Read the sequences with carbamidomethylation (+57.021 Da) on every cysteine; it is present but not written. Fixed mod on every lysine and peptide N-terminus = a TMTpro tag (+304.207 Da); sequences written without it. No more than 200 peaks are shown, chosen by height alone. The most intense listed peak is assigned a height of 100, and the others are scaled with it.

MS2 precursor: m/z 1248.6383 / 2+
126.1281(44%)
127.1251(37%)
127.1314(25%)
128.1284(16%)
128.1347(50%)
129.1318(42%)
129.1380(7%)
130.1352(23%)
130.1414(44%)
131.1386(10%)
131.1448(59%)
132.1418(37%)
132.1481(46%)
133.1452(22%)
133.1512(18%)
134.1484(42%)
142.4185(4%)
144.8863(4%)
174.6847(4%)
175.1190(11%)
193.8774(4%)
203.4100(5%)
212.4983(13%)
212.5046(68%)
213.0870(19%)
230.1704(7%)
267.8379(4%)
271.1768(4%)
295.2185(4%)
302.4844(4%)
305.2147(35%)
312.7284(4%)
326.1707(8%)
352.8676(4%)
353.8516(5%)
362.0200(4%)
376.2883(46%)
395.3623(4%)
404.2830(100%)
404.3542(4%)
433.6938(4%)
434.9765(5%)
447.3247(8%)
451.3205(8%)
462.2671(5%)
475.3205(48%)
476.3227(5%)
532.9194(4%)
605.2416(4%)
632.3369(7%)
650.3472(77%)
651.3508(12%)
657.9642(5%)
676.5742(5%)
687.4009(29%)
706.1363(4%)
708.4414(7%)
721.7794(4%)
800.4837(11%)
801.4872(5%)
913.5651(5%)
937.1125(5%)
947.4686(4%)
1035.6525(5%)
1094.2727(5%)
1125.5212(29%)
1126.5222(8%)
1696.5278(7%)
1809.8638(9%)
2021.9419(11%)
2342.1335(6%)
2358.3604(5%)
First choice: VAPDLISQQDTCVDSTSSLR, probability 0.90
PTMs: only the fixed ones
Molecular formula: C97[13C]7H175N27[15N]2O39S
Calculated monoisotopic mass: 2495.2498 Da
Error: +4.9 ppm
Matched intensity: 81%
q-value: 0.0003
Protein: Caspase activity and apoptosis inhibitor 1 (Caap1, G3V6Y7)
Position in protein: 195-214
Precursor neutral mass: 2495.262 Da
Stretches of unproven order: P3-D4, S7-D10, T11-D14, S15-T16, S17-L19
Peak identities: tag reporter = 126.1281; tag reporter = 127.1251; tag reporter = 127.1314; tag reporter = 128.1284; tag reporter = 128.1347; tag reporter = 129.1318; tag reporter = 129.1380; tag reporter = 130.1352; tag reporter = 130.1414; tag reporter = 131.1386; tag reporter = 131.1448; tag reporter = 132.1418; tag reporter = 132.1481; tag reporter = 133.1452; tag reporter = 133.1512; tag reporter = 134.1484; y1 = 175.1190; int. PD = 213.0870; y2-NH3 = 271.1768; tag ion = 305.2147; int. PDL = 326.1707; a1 = 376.2883; b1 = 404.2830; a2 = 447.3247; y4 = 462.2671; b2 = 475.3205; b2 iso1 = 476.3227; y6-H2O = 632.3369; y6 = 650.3472; y6 iso1 = 651.3508; b4 = 687.4009; b5 = 800.4837; b5 iso1 = 801.4872; b6 = 913.5651; y10 = 1125.5212; y10 iso1 = 1126.5222; y16 = 1809.8638; y18 = 2021.9419

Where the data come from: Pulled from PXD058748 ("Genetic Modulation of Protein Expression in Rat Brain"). Source organism: Rattus norvegicus. Recorded for this sample: material: whole brain. Digestion protease: trypsin. The spectra come from Orbitrap Fusion, and fragmentation was by HCD.